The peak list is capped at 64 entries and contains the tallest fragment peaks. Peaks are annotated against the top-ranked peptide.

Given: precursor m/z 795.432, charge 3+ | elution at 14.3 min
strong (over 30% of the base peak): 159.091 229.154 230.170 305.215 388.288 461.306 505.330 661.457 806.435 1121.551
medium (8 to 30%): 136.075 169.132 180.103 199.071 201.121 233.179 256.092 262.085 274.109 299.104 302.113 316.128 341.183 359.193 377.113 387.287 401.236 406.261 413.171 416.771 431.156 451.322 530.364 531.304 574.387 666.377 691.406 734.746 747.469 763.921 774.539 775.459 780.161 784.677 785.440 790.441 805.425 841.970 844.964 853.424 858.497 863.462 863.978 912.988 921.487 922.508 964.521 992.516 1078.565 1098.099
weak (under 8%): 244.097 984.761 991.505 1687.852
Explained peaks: 159.09 is W immonium | 229.15 is y2 | 305.22 is intact tag | 377.11 is M[+15.9949]ND internal | 406.26 is b1 | 431.16 is DWE internal | 505.33 is b2 | 661.46 is y3 | 691.41 is b3 | 774.54 is y4 | 775.46 is NDIK[+304.2071] internal | 806.44 is b4 | 964.52 is a5 | 992.52 is b5 | 1078.57 is b12²⁺ | 1121.55 is b6
Best match: [+304.2071]-TVWDWELM[+15.9949]NDIK[+304.2071]PI (99%)
PTMs: a TMTpro tag on the N-terminus, oxidation on M8 and a TMTpro tag on K12
Calculated mass: 2383.2743 Da
Matched intensity: 48%
Cleavages seen: 9 of 13
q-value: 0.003
Source protein: Endoplasmin (HSP90B1, P14625)
Residues: 329-342
Organism: Homo sapiens

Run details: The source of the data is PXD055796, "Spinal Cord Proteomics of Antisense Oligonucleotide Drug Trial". The sample was obtained from Homo sapiens. Experimental condition: run type: fraction series; material: spinal cord tissue; extract: high-pH reversed-phase peptide fraction; fraction: 05. Digestion of the proteins employed trypsin. Instrument = Orbitrap Astral; fragmentation = HCD.